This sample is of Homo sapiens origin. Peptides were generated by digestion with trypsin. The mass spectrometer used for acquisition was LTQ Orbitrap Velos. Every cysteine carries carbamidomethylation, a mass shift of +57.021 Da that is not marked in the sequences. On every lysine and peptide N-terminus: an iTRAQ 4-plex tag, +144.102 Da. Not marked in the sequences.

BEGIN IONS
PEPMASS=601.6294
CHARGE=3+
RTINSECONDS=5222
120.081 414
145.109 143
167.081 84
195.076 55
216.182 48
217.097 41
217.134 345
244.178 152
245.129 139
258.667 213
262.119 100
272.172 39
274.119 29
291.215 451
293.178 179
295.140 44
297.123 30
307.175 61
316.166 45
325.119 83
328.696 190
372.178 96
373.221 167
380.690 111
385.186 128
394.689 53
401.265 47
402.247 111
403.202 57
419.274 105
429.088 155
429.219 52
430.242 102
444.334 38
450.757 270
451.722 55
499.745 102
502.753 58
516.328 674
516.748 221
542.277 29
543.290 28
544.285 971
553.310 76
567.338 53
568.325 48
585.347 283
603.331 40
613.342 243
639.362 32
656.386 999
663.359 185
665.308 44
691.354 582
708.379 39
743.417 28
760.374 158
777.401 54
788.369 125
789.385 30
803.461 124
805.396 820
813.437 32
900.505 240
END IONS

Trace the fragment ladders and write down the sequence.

For precursor m/z 601.6294 and charge 3+: neutral mass 1801.866 Da.

We read the y series from the C-terminus, starting from water plus a proton (19.018):
y1 291.215: +272.197 = K(+144.10)
y2 419.274: +128.059 = Q
y3 516.328: +97.054 = P
Gap between the last y ion and the whole peptide (MH+): 1286.55 = residues left unassigned

The b series is read from the N-terminus and starts from a proton (1.007):
b1 244.178: +243.171 = V with the terminal +144.10
b2 373.221: +129.043 = E
b3 430.242: +57.021 = G
b4 544.285: +114.043 = N
b5 691.354: +147.069 = F
b6 805.396: +114.042 = N

The complement of y 516.328 lies 482.16 from b 805.396: residues left unassigned

These singly charged ions give only part of the sequence: VEGNFN<gap 482.16>PQK.

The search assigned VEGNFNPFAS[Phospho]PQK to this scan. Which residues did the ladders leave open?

PFAS[Phospho] weighs 482.157, for the gap of 482.16.
Peptide mass: 1801.864 Da (calculated).

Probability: 99%
Peak identities: y1 = 291.215, y2 = 419.274, y3 = 516.328, y3++ = 258.667, y7++ = 499.745, b1 = 244.178, b2 = 373.221, b3 = 430.242, b4 = 544.285, b5 = 691.354, b6 = 805.396, y2-H2O = 401.265, y4-H3PO4 = 585.347, y4-H2O = 665.308, y4-H3PO4++ = 293.178, y5-H3PO4 = 656.386, y5-H3PO4++ = 328.696, y6-H3PO4 = 803.461, y7-H3PO4 = 900.505, y7-H3PO4++ = 450.757, b6-NH3 = 788.369, a1 = 216.182, a3 = 402.247, a5 = 663.359, a6 = 777.401, internal PF-CO = 217.134, internal PF = 245.129, internal NF = 262.119, internal PFA = 316.166, F immonium = 120.081, cleaved tag = 145.109, b6-NH3 M+1 = 789.385